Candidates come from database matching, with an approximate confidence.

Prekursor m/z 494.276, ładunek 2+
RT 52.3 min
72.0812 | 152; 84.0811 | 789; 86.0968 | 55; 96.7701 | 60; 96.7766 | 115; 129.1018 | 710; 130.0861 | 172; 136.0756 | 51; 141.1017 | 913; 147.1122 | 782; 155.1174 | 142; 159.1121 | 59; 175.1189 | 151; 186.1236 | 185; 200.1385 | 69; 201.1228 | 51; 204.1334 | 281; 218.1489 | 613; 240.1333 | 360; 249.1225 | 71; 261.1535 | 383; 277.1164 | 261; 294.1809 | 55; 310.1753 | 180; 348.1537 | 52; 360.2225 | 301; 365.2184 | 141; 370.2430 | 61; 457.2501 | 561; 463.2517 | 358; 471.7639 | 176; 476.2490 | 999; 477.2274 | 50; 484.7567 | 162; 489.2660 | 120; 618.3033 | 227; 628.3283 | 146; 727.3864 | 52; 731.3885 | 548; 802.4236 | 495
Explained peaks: 147.1122 [y1 +K], 204.1334 [y2 +G], 261.1535 [y3 +G], 360.2225 [y4 +V], 489.2660 [y5 +E], 618.3033 [y6 +E], 731.3885 [y7 +I], 802.4236 [y8 +A], 186.1236 [b1 +[+57.0215]-K], 370.2430 [b3 +AI], 628.3283 [b5 +EE], 727.3864 [b6 +V], 129.1018 [y1-H2O], 130.0861 [y1-NH3], 240.1333 [b2-NH3], 72.0812 [Imm-V], 84.0811 [Imm-K-NH3], 86.0968 [Imm-L/I]
Leading candidate: [+57.0215]-KAIEEVGGK
Conf.: weak, 50%
Could also be: K[+57.0215]AIEEVGGK - very weak, 35%
Localization is not certain.
Observed mass: 986.537 Da

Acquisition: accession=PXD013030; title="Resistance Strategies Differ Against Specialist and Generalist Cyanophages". Conditions of this sample: organism: Synechococcus; treatment: cyanophage infection. Digestion protease: trypsin. Setup: Q Exactive, HCD.